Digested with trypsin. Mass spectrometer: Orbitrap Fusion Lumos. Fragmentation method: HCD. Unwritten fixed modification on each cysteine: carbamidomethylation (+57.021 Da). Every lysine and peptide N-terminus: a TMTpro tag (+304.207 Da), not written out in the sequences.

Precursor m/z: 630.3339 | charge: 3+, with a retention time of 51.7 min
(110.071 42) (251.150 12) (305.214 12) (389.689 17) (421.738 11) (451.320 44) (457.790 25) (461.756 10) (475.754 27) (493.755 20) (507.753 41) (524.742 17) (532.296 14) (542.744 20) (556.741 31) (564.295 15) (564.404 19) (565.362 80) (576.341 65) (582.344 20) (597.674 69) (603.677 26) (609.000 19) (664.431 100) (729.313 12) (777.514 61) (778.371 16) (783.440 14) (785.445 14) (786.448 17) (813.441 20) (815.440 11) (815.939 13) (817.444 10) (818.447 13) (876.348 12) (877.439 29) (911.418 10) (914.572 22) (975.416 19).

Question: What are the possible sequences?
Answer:
1. S[Phospho]QEM[Oxidation]VHLVNK | 99%

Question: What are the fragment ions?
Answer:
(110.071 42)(Imm-H) (251.150 12)(HL internal) (305.214 12)(whole tag) (389.689 17)(none) (421.738 11)(none) (451.320 44)(y1) (457.790 25)(y5++) (461.756 10)(none) (475.754 27)(none) (493.755 20)(none) (507.753 41)(b6-H3PO4++) (524.742 17)(none) (532.296 14)(none) (542.744 20)(none) (556.741 31)(b6++) (564.295 15)(b7-H3PO4++) (564.404 19)(none) (565.362 80)(y2) (576.341 65)(none) (582.344 20)(none) (597.674 69)(precursor-H3PO4+++) (603.677 26)(none) (609.000 19)(precursor-CH4SO+++) (664.431 100)(y3) (729.313 12)(b3) (777.514 61)(y4) (778.371 16)(b4-H3PO4) (783.440 14)(none) (785.445 14)(none) (786.448 17)(none) (813.441 20)(none) (815.440 11)(none) (815.939 13)(none) (817.444 10)(none) (818.447 13)(none) (876.348 12)(b4) (877.439 29)(b5-H3PO4) (911.418 10)(b5-CH4SO) (914.572 22)(y5) (975.416 19)(b5).

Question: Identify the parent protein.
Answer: CD44 antigen (CD44, P16070), residues 706 to 715.